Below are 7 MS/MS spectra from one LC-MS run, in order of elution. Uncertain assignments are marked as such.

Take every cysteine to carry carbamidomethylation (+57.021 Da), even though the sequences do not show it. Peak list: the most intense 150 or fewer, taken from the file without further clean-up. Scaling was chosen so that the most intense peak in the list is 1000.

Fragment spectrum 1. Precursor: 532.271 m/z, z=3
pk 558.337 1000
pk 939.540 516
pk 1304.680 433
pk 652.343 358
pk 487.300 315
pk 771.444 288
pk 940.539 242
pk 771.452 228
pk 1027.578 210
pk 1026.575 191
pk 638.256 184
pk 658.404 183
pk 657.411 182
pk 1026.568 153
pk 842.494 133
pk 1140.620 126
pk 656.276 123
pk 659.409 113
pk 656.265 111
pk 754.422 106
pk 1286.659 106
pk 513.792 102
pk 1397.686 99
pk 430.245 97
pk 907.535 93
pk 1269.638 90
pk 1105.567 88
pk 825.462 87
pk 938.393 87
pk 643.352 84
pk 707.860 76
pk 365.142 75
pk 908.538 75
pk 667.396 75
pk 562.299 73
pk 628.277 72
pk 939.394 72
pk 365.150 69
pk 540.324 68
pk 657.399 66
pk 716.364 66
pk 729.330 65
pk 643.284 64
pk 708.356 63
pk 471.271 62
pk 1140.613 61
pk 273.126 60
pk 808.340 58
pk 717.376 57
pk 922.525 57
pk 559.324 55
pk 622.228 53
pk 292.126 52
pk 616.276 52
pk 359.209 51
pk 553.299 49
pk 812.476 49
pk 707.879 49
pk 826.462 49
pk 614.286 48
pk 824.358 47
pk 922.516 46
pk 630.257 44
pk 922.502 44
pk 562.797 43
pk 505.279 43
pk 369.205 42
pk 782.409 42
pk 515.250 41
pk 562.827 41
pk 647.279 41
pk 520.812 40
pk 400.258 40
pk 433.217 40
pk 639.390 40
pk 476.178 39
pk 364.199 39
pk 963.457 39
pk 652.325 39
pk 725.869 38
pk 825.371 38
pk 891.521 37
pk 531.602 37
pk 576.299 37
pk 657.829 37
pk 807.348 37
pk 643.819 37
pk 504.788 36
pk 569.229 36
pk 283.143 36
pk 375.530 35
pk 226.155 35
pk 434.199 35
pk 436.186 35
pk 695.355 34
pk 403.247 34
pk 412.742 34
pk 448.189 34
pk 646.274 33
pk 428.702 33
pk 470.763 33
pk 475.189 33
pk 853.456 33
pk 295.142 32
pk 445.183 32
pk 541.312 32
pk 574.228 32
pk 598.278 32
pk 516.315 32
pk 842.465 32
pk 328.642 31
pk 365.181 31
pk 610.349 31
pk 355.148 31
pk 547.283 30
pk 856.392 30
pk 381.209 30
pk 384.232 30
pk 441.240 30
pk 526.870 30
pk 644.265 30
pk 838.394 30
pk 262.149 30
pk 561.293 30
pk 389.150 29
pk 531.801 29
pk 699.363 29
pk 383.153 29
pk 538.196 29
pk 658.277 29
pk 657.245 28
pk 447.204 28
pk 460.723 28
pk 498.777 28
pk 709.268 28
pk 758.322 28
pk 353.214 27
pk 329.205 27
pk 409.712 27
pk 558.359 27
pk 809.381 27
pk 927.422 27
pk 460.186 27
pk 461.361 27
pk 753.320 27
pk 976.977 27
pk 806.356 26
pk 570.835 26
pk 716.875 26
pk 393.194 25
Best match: YQYNSPANVASRPK, very high, 99%
Elemental formula: C70H107N21O22
Bond coverage: 10 of 13
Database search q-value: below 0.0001
Annotated peaks:
m/z 487.300: y4
m/z 558.337: y5
m/z 657.399: y6
m/z 329.205: y6++
m/z 771.444: y7
m/z 842.494: y8
m/z 939.540: y9
m/z 1026.568: y10
m/z 513.792: y10++
m/z 1140.613: y11
m/z 652.343: y12++
m/z 716.364: y13++
m/z 292.126: b2
m/z 569.229: b4
m/z 656.265: b5
m/z 753.320: b6
m/z 824.358: b7
m/z 938.393: b8
m/z 226.155: y2-H2O
m/z 540.324: y5-H2O
m/z 541.312: y5-NH3
m/z 639.390: y6-H2O
m/z 754.422: y7-NH3
m/z 825.462: y8-NH3
m/z 412.742: y8-H2O++
m/z 922.516: y9-NH3
m/z 504.788: y10-H2O++
m/z 505.279: y10-NH3++
m/z 562.299: y11-NH3++
m/z 1286.659: y12-NH3
m/z 643.819: y12-NH3++
m/z 707.860: y13-NH3++
m/z 638.256: b5-H2O
m/z 806.356: b7-H2O
m/z 628.277: a5
m/z 562.797: y11-NH3++ M+1
m/z 708.356: y13-NH3++ M+1
m/z 826.462: y8-NH3 M+1
m/z 939.394: b8 M+1
m/z 940.539: y9 M+1

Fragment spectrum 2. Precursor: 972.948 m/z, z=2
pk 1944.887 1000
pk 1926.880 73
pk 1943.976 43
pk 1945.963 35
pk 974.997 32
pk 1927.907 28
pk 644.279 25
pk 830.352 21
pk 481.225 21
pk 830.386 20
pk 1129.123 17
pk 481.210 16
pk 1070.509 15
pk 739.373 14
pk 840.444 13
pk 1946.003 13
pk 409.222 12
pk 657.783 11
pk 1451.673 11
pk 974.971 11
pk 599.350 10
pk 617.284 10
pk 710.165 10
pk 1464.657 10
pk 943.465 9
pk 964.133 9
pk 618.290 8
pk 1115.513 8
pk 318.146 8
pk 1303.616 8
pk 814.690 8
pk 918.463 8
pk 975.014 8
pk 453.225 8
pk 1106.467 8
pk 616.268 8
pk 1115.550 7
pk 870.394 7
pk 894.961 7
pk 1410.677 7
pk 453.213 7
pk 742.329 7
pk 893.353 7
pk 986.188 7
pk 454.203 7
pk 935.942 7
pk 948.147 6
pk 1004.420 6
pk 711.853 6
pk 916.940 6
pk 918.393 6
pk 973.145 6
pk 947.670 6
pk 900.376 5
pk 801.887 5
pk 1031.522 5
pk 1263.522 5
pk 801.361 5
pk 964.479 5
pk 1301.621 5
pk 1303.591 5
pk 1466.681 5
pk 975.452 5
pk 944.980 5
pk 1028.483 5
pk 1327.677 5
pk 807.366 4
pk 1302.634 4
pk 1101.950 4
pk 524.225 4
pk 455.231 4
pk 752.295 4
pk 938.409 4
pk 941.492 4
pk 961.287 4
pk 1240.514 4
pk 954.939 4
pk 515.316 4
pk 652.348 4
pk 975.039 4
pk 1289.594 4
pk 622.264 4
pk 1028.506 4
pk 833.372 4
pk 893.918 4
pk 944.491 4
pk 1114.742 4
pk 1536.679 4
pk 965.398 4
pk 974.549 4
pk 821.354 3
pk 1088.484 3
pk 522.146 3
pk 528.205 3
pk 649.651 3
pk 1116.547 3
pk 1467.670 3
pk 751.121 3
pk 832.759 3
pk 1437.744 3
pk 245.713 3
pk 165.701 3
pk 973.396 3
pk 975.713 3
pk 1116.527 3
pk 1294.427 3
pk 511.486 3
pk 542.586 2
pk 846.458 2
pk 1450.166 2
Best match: GTQGHYWSSTTSGSVFSR, high, 90%
Elemental formula: C84H121N25O29
Bond coverage: 10 of 17
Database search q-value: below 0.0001
Annotated peaks:
m/z 409.222: y3
m/z 652.348: y6
m/z 739.373: y7
m/z 1028.506: y10
m/z 1115.550: y11
m/z 1301.621: y12
m/z 1464.657: y13
m/z 801.361: y14++
m/z 893.918: y16++
m/z 481.210: b5
m/z 644.279: b6
m/z 830.352: b7
m/z 1004.420: b9
m/z 1536.679: b15
m/z 821.354: y15-NH3++
m/z 900.376: b8-NH3
m/z 833.372: b16-H2O++
m/z 1944.887: precursor
m/z 1116.547: y11 M+1
m/z 1302.634: y12 M+1

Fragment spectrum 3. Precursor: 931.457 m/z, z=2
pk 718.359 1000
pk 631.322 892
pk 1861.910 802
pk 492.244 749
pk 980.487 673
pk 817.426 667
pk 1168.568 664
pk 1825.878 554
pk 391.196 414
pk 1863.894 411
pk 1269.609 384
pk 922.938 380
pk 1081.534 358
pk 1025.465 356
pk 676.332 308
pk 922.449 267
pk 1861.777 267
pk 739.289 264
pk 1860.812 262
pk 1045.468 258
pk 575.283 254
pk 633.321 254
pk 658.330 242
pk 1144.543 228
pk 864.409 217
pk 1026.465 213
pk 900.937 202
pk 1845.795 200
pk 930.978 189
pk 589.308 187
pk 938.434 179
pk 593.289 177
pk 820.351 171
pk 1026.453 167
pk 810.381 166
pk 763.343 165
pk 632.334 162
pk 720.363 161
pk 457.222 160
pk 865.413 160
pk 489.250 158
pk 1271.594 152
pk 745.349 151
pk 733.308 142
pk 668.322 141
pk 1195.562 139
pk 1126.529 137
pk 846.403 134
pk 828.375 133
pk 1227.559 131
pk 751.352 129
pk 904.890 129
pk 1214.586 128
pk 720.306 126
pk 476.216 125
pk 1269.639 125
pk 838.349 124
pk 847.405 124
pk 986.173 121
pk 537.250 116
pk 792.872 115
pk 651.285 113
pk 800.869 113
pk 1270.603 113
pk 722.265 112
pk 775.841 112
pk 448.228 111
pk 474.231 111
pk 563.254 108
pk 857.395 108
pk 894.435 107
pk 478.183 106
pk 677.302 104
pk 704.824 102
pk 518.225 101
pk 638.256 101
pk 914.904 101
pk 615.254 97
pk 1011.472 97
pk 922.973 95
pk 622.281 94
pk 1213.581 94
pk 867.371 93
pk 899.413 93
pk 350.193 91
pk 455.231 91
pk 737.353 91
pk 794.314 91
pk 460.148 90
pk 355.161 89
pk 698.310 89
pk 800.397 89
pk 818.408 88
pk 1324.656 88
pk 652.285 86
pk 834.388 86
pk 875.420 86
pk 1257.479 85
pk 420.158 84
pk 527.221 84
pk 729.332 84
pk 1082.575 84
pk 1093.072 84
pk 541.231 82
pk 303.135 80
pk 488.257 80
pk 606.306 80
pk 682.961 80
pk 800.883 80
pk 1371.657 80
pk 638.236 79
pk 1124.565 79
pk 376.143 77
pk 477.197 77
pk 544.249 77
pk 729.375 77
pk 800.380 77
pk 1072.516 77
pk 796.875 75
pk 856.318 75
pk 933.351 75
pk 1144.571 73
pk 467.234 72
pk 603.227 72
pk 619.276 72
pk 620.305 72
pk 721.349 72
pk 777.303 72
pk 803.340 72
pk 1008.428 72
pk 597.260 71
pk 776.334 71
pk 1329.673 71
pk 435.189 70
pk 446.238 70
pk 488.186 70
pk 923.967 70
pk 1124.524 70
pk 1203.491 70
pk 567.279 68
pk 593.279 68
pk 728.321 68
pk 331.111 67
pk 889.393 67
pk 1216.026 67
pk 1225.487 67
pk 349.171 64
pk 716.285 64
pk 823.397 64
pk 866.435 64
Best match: INYTTTSTYVSPGCGIK, very high, 99%
Elemental formula: C81H128N20O28S
Bond coverage: 9 of 16
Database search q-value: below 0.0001
Annotated peaks:
m/z 631.322: y6
m/z 718.359: y7
m/z 817.426: y8
m/z 980.487: y9
m/z 1081.534: y10
m/z 1168.568: y11
m/z 1269.609: y12
m/z 391.196: b3
m/z 492.244: b4
m/z 593.289: b5
m/z 1045.468: b9
m/z 1144.543: b10
m/z 800.397: y8-NH3
m/z 474.231: b4-H2O
m/z 575.283: b5-H2O
m/z 676.332: b6-H2O
m/z 677.302: b6-NH3
m/z 864.409: b8-H2O
m/z 1126.529: b10-H2O
m/z 1213.581: b11-H2O
m/z 922.449: precursor-H2O++
m/z 922.938: precursor-NH3++
m/z 865.413: b8-H2O M+1
m/z 1214.586: b11-H2O M+1
m/z 1270.603: y12 M+1

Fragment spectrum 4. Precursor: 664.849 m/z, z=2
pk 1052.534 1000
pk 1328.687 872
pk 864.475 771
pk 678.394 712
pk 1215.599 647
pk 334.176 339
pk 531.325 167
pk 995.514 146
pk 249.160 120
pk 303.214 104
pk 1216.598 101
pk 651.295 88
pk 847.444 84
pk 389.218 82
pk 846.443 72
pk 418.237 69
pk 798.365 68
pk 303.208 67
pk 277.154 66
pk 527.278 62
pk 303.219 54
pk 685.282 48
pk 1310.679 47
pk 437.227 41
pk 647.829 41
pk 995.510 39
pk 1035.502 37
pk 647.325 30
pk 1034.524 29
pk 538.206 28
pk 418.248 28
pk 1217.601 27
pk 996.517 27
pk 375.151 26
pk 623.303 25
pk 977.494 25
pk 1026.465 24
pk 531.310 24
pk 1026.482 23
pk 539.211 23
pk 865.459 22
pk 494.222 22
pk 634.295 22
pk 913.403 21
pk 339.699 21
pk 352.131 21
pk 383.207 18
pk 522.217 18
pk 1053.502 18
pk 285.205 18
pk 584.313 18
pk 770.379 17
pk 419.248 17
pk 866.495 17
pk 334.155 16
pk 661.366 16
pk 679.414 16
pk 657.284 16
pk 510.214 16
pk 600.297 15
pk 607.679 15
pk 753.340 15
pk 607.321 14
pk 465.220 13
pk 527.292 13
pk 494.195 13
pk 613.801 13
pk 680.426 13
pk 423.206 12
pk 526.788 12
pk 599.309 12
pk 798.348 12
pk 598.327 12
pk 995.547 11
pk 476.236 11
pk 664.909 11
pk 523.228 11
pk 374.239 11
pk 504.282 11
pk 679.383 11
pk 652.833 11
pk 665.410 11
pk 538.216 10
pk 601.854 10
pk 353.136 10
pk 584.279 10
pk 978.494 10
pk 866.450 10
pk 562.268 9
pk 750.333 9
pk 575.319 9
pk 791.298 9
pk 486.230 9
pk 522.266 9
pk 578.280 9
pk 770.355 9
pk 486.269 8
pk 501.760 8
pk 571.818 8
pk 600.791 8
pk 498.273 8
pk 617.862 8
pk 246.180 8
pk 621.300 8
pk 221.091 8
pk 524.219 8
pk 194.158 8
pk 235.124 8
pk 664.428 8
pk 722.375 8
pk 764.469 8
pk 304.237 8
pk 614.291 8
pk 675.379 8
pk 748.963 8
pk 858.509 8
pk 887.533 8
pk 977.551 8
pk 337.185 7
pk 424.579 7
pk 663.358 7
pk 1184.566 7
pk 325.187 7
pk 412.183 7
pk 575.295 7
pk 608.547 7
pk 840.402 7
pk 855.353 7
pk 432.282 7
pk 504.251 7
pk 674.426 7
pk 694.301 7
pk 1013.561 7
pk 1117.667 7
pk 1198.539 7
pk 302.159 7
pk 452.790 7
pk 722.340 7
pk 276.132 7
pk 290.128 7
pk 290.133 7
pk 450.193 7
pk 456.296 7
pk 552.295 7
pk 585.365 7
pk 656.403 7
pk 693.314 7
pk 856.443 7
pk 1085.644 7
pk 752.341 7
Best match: IYGMWFIDKR, very high, 99%
Elemental formula: C64H93N15O14S
Bond coverage: 8 of 9
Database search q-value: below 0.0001
Annotated peaks:
m/z 303.214: y2
m/z 418.237: y3
m/z 531.325: y4
m/z 678.394: y5
m/z 339.699: y5++
m/z 864.475: y6
m/z 995.514: y7
m/z 1052.534: y8
m/z 1215.599: y9
m/z 277.154: b2
m/z 334.176: b3
m/z 465.220: b4
m/z 651.295: b5
m/z 798.365: b6
m/z 1026.482: b8
m/z 285.205: y2-H2O
m/z 661.366: y5-NH3
m/z 847.444: y6-NH3
m/z 977.494: y7-H2O
m/z 1034.524: y8-H2O
m/z 1035.502: y8-NH3
m/z 249.160: a2
m/z 623.303: a5
m/z 1328.687: precursor
m/z 221.091: int YG
m/z 334.155: int WF
m/z 352.131: int YGM
m/z 375.151: int GMW
m/z 504.282: int FIDK
m/z 522.217: int GMWF
m/z 538.216: int YGMW
m/z 562.268: int WFID
m/z 578.280: int MWFI
m/z 353.136: int YGM M+1
m/z 978.494: y7-H2O M+1
m/z 996.517: y7 M+1
m/z 1216.598: y9 M+1
m/z 1217.601: y9 M+2

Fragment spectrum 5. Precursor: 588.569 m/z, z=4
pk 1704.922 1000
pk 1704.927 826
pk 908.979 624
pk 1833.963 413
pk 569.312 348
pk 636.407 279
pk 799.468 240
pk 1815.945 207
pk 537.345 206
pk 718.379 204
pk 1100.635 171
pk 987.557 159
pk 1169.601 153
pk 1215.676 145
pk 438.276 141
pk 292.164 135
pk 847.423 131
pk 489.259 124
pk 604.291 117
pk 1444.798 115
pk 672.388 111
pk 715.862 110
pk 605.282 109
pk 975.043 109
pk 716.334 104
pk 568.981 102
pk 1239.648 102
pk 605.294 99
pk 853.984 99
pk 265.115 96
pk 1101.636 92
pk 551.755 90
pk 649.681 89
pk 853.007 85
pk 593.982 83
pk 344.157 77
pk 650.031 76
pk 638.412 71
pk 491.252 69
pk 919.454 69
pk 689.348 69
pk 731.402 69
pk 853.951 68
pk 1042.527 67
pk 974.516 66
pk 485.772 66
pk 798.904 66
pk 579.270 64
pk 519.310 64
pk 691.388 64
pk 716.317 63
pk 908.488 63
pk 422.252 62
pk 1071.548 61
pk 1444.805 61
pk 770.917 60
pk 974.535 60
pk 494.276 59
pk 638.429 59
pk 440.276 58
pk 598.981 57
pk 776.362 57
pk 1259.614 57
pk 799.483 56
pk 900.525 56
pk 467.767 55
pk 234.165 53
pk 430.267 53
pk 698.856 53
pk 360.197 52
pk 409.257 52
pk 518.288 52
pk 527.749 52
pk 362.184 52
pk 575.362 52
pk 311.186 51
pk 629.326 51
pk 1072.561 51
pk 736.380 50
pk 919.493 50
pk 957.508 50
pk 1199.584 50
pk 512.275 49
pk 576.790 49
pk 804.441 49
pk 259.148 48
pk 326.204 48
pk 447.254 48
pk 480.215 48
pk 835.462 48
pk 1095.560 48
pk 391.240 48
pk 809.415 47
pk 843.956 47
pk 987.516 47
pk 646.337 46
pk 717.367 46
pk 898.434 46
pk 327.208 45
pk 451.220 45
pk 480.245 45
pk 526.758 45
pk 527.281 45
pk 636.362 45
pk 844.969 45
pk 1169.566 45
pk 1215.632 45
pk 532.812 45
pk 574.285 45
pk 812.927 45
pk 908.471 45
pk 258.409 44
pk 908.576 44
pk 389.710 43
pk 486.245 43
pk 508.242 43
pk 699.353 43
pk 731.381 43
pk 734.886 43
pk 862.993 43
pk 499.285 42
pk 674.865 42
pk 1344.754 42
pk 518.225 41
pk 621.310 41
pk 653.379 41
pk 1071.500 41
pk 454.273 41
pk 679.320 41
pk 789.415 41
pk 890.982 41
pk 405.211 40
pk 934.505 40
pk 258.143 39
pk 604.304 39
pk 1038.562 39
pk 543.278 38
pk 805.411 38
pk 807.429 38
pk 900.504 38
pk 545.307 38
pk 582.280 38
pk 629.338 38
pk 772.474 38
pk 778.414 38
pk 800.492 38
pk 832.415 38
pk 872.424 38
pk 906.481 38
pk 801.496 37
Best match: SAVFIEPYTKDLSTYVVYKK, very high, 99%
Elemental formula: C112H171N23O32
Bond coverage: 15 of 19
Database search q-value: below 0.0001
Annotated peaks:
m/z 438.276: y3
m/z 537.345: y4
m/z 636.407: y5
m/z 799.468: y6
m/z 900.525: y7
m/z 987.557: y8
m/z 494.276: y8++
m/z 1100.635: y9
m/z 1215.676: y10
m/z 672.388: y11++
m/z 1444.805: y12
m/z 804.441: y13++
m/z 1704.922: y14
m/z 568.981: y14+++
m/z 1833.963: y15
m/z 649.681: y16+++
m/z 258.143: b3
m/z 405.211: b4
m/z 518.288: b5
m/z 957.508: b17++
m/z 485.772: y8-NH3++
m/z 843.956: y14-H2O++
m/z 1815.945: y15-H2O
m/z 908.488: y15-H2O++
m/z 908.979: y15-NH3++
m/z 1038.562: y17-H2O++
m/z 629.326: b6-H2O
m/z 717.367: b13-H2O++
m/z 292.164: int YK
m/z 451.220: int STYV
m/z 508.242: int YTKD
m/z 605.294: int PYTKD
m/z 718.379: int PYTKDL
m/z 1101.636: y9 M+1

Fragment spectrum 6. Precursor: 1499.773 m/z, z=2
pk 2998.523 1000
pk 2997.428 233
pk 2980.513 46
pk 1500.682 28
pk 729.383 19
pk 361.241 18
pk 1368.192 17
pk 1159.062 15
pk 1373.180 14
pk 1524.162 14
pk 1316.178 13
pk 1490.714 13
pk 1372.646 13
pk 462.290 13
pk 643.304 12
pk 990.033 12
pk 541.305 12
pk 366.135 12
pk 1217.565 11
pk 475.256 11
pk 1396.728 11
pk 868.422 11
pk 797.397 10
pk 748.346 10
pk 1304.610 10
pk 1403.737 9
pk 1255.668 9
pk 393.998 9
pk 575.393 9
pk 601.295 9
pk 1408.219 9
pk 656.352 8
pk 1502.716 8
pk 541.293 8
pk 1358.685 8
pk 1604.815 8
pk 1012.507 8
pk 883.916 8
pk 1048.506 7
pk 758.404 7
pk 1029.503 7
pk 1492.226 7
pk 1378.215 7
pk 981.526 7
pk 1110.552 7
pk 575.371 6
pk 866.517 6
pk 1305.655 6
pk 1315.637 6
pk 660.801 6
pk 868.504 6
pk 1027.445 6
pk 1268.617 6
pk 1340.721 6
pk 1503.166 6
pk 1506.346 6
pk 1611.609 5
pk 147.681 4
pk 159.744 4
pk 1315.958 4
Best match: AIADGLNTGAYGTVVSLGEVEDYQLTITK, low, 60%; or other, low, 40%
Annotated peaks:
m/z 361.241: y3
m/z 462.290: y4
m/z 575.371: y5
m/z 981.526: y8
m/z 1110.552: y9
m/z 541.305: b6
m/z 1403.737: b15
m/z 1305.655: y25-H2O++
m/z 1029.503: b11-H2O
m/z 2998.523: precursor

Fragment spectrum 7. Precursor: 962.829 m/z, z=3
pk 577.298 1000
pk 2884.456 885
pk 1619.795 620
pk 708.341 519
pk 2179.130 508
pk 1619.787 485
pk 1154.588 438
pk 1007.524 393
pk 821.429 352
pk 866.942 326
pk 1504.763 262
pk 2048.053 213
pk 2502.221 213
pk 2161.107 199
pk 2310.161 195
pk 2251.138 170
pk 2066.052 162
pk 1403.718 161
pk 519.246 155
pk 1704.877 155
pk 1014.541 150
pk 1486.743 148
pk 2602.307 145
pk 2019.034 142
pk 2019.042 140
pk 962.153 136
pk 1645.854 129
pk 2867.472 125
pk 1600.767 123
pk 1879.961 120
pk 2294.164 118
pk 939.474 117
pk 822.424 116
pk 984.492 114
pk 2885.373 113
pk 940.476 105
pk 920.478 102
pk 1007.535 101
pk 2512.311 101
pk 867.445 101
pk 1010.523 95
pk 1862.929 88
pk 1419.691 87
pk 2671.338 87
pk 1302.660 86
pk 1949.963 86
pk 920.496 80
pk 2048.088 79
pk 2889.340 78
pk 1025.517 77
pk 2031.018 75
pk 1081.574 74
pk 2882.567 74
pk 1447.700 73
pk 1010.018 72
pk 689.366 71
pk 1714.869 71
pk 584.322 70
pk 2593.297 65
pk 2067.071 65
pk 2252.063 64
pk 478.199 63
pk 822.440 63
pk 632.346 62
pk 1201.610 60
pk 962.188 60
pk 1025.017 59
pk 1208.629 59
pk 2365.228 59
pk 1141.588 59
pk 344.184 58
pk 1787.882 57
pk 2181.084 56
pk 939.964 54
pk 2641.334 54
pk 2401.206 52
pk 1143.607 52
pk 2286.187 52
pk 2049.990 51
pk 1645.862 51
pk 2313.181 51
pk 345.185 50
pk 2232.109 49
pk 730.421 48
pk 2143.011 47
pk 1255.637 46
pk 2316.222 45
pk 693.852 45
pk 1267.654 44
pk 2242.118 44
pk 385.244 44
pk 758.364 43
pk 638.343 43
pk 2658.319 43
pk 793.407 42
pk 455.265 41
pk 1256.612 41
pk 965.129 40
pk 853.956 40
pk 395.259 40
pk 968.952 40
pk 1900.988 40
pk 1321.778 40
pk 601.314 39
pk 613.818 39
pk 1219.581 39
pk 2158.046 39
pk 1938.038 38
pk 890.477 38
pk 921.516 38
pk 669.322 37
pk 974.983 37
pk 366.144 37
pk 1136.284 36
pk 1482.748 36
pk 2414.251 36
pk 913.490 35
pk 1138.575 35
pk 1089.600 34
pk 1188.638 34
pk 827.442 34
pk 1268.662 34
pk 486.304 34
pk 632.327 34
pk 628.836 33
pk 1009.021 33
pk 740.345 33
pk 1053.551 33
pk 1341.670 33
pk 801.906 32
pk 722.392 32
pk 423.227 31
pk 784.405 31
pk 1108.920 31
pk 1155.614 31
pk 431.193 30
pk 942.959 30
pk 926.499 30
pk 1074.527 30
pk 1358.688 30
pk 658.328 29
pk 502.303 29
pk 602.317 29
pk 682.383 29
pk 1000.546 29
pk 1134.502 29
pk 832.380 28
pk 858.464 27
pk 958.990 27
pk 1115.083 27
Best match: TAIVTDKEGVQNFTDIFSVLMPGEFK, very high, 99%
Elemental formula: C131H204N30O41S
Bond coverage: 18 of 25
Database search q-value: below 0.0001
Annotated peaks:
m/z 423.227: y3
m/z 577.298: y5
m/z 708.341: y6
m/z 821.429: y7
m/z 920.496: y8
m/z 1007.524: y9
m/z 1154.588: y10
m/z 1267.654: y11
m/z 2158.046: y19
m/z 2286.187: y20
m/z 2401.206: y21
m/z 2502.221: y22
m/z 385.244: b4
m/z 601.314: b6
m/z 858.464: b8
m/z 1014.541: b10
m/z 628.836: b12++
m/z 1403.718: b13
m/z 1504.763: b14
m/z 1619.787: b15
m/z 866.942: b16++
m/z 1879.961: b17
m/z 2066.052: b19
m/z 2179.130: b20
m/z 2310.161: b21
m/z 2593.297: b24
m/z 693.852: b13-NH3++
m/z 1486.743: b14-H2O
m/z 1714.869: b16-H2O
m/z 1862.929: b17-NH3
m/z 1949.963: b18-NH3
m/z 974.983: b18-H2O++
m/z 2048.053: b19-H2O
m/z 1025.017: b19-NH3++
m/z 2161.107: b20-H2O
m/z 1081.574: b20-NH3++
m/z 431.193: int PGEF
m/z 602.317: b6 M+1
m/z 822.424: y7 M+1
m/z 867.445: b16++ M+1
m/z 1025.517: b19-NH3++ M+1
m/z 1268.662: y11 M+1
m/z 2067.071: b19 M+1

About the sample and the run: The sample comes from Chryseobacterium nematophagum. Sample conditions: material: culture supernatant (secreted proteins); genotype: wild type; time: overnight culture; extract: TCA precipitation. Protein cleavage by trypsin. Spectrometer: timsTOF HT.